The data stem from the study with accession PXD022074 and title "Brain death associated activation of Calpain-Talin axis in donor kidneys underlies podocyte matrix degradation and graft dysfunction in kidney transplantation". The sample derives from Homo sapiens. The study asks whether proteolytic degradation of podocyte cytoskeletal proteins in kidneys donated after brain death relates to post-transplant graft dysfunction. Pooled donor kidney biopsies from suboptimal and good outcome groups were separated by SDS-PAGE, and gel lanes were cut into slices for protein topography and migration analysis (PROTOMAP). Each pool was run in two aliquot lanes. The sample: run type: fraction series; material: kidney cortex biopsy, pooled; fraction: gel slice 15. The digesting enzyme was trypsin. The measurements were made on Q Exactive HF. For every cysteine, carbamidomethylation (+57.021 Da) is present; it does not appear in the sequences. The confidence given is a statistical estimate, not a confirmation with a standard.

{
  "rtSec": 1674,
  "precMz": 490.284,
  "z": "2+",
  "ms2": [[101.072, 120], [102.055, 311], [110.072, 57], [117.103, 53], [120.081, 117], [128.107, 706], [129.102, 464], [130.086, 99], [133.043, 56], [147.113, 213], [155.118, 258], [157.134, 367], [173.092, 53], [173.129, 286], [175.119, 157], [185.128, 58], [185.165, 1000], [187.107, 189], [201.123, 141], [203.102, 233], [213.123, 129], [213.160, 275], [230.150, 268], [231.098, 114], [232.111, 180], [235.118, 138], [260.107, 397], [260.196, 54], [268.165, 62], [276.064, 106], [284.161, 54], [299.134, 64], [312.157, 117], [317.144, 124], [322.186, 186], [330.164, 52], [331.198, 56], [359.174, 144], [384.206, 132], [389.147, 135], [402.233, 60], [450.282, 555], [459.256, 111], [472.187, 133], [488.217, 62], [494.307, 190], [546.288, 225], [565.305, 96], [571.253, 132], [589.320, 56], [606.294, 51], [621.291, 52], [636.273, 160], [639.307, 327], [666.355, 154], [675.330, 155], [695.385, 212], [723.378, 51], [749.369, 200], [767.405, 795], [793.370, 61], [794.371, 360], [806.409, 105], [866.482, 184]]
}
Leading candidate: IVTTDFRK 99%
Chemical formula: C44H74N12O13
Theoretical neutral mass: 978.5498 Da
Cleavages seen: 6 of 7
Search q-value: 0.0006
Ions assigned:
a2	185.165
y6	767.405
y3	450.282
y1-H2O	129.102
b2	213.160
y1	147.113
y7	866.482
y5	666.355
y6++	384.206
imm. F	120.081
y1-NH3	130.086
y4	565.305